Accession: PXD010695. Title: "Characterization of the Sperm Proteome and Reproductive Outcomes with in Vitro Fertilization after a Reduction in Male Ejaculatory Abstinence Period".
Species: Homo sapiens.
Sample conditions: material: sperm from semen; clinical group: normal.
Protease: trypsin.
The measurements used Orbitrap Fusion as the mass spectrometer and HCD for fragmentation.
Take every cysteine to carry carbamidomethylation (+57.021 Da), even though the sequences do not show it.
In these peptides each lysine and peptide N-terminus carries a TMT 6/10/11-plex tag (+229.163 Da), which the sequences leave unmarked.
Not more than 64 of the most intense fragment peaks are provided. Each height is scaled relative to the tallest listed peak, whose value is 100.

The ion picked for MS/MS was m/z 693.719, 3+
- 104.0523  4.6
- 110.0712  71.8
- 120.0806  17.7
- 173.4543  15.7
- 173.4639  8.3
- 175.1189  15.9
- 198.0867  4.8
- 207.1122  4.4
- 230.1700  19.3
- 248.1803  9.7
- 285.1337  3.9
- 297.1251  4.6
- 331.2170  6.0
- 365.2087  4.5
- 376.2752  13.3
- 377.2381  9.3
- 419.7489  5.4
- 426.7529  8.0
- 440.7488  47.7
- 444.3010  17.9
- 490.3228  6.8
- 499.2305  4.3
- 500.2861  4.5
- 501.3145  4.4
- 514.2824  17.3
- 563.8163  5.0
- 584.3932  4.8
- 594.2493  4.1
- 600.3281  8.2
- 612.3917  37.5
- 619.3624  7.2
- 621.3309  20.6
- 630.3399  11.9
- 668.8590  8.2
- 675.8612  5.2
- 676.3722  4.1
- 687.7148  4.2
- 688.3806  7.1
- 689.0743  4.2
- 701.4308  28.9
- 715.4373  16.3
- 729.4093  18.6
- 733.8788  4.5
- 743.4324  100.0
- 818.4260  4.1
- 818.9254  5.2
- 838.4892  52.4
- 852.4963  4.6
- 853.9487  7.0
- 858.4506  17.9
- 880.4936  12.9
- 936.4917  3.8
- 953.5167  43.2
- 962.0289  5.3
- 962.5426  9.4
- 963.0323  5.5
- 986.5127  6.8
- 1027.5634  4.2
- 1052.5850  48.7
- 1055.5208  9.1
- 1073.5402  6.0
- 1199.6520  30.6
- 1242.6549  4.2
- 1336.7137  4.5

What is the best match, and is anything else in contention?
  TLPAMHFVDHSLQVVR, very strong, 99%

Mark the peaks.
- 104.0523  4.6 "imm. M"
- 110.0712  71.8 "imm. H"
- 120.0806  17.7 "imm. F"
- 173.4543  15.7 "?"
- 173.4639  8.3 "?"
- 175.1189  15.9 "y1"
- 198.0867  4.8 "?"
- 207.1122  4.4 "?"
- 230.1700  19.3 "cleaved tag"
- 248.1803  9.7 "?"
- 285.1337  3.9 "internal HF"
- 297.1251  4.6 "?"
- 331.2170  6.0 "b1"
- 365.2087  4.5 "?"
- 376.2752  13.3 "?"
- 377.2381  9.3 "?"
- 419.7489  5.4 "y7++"
- 426.7529  8.0 "?"
- 440.7488  47.7 "b6++"
- 444.3010  17.9 "b2"
- 490.3228  6.8 "?"
- 499.2305  4.3 "internal HFVD"
- 500.2861  4.5 "?"
- 501.3145  4.4 "y4"
- 514.2824  17.3 "b7++"
- 563.8163  5.0 "b8++"
- 584.3932  4.8 "a4"
- 594.2493  4.1 "?"
- 600.3281  8.2 "y10++"
- 612.3917  37.5 "b4"
- 619.3624  7.2 "?"
- 621.3309  20.6 "b9++"
- 630.3399  11.9 "?"
- 668.8590  8.2 "y11++"
- 675.8612  5.2 "?"
- 676.3722  4.1 "?"
- 687.7148  4.2 "precursor-H2O+++"
- 688.3806  7.1 "?"
- 689.0743  4.2 "?"
- 701.4308  28.9 "y6"
- 715.4373  16.3 "a5"
- 729.4093  18.6 "?"
- 733.8788  4.5 "?"
- 743.4324  100.0 "b5"
- 818.4260  4.1 "y14++"
- 818.9254  5.2 "y14++ isotope"
- 838.4892  52.4 "y7"
- 852.4963  4.6 "a6"
- 853.9487  7.0 "b13++"
- 858.4506  17.9 "?"
- 880.4936  12.9 "b6"
- 936.4917  3.8 "y8-NH3"
- 953.5167  43.2 "y8"
- 962.0289  5.3 "?"
- 962.5426  9.4 "?"
- 963.0323  5.5 "?"
- 986.5127  6.8 "?"
- 1027.5634  4.2 "b7"
- 1052.5850  48.7 "y9"
- 1055.5208  9.1 "?"
- 1073.5402  6.0 "?"
- 1199.6520  30.6 "y10"
- 1242.6549  4.2 "?"
- 1336.7137  4.5 "y11"